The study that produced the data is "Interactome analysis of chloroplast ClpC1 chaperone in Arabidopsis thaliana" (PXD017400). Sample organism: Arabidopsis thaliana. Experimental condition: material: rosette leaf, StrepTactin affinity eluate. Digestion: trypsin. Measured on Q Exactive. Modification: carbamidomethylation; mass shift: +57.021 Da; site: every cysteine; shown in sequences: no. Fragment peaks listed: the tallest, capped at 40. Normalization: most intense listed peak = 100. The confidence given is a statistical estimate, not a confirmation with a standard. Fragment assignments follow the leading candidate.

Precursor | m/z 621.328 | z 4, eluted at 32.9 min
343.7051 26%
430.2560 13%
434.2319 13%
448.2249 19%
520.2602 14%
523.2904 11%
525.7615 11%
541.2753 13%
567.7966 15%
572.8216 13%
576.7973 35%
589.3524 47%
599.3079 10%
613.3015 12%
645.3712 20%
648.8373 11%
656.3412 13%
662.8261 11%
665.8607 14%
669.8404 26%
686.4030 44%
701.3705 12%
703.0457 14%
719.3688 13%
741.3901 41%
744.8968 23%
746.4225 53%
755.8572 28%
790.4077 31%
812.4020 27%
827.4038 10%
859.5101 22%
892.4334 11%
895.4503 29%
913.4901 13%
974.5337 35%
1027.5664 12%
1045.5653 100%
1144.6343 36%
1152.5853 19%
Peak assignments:
| m/z | ion |
|---|---|
| 430.2560 | y(8)^2+ |
| 448.2249 | b(7)^2+ |
| 523.2904 | y(10)^2+ |
| 541.2753 | b(9)^2+ |
| 567.7966 | b(10)-H2O^2+ |
| 572.8216 | y(11)^2+ |
| 576.7973 | b(10)^2+ |
| 645.3712 | y(6) |
| 665.8607 | y(12)^2+ |
| 669.8404 | b(11)^2+ |
| 701.3705 | y(13)^2+ |
| 703.0457 | y(19)^3+ |
| 719.3688 | b(12)^2+ |
| 741.3901 | y(20)^3+ |
| 744.8968 | y(14)^2+ |
| 746.4225 | y(7) |
| 790.4077 | y(21)^3+ |
| 812.4020 | b(14)^2+ |
| 859.5101 | y(8) |
| 895.4503 | b(7) |
| 974.5337 | y(9) |
| 1027.5664 | y(10)-H2O |
| 1045.5653 | y(10) |
| 1144.6343 | y(11) |
| 1152.5853 | b(10) |
What it could be: {"LFDERPHVSAWVADITSRPSAK": 0.99}
Modified residues: none | Calculated mass: 2481.2765 Da | Cleavages seen: 13 of 21 | Protein match: Glutathione S-transferase F7 (GSTF7, Q9SRY5) | Position in protein: 185-206 | Species: Arabidopsis thaliana | Neutral mass: 2481.283 Da | Order not shown by the fragments: E4-H7, S17-K22